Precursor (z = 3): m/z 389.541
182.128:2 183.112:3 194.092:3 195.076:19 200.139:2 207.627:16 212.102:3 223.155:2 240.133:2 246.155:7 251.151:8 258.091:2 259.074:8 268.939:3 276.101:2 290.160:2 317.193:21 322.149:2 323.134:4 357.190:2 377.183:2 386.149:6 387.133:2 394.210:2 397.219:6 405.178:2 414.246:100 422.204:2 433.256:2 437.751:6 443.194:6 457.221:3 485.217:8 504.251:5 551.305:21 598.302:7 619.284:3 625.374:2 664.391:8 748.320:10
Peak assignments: 246.155 [y2+] | 317.193 [y3+] | 414.246 [y4+] | 207.627 [y4++] | 551.305 [y5+] | 664.391 [y6+] | 276.101 [b2+] | 397.219 [y4-NH3+] | 437.751 [y8-NH3++] | 212.102 [b2-CH4SO+] | 258.091 [b2-H2O+] | 259.074 [b2-NH3+] | 386.149 [b3-H2O+] | 387.133 [b3-NH3+] | 485.217 [b4-H2O+] | 598.302 [b5-H2O+] | 223.155 [LH-CO internal] | 240.133 [PAA internal] | 251.151 [LH internal]
Best hit: QM[Oxidation]QVLHPAAR [99%]
Monoisotopic mass: 1165.6026 Da; Explained intensity: 74%; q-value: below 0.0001; From protein: T-complex protein 1 subunit delta (CCT4, P50991); Protein's organism: Homo sapiens

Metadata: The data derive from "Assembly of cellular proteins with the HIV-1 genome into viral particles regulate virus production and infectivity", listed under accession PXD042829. This sample is of Homo sapiens origin. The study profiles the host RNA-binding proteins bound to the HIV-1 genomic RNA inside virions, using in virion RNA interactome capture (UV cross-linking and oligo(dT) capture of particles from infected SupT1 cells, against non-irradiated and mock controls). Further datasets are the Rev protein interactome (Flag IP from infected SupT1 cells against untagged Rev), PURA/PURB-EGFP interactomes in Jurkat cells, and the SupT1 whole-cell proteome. Sample details: strain: SupT1; material: Flag immunoprecipitate from cell lysate. The protease used was trypsin. Spectrometer: Q Exactive. Multiply charged fragments may be listed at their singly charged m/z, since the data were charge-deconvoluted.